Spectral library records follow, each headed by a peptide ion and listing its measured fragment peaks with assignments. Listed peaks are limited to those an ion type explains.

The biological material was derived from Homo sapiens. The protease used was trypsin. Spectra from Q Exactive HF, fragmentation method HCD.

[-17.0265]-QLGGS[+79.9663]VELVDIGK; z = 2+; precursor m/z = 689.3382
129.1024	192	y1-H2O
147.1130	235	y1
186.1239	168	y2-H2O
197.1288	314	a2
204.1347	999	y2
225.1237	187	b2
317.2187	520	y3
339.1665	269	b4
408.1882	421	b5-H3PO4
432.2459	789	y4
507.2568	552	b6-H3PO4
531.3152	239	y5
636.2983	519	b7-H3PO4
644.3982	405	y6
749.3846	164	b8-H3PO4
773.4404	705	y7
Certainty: 99%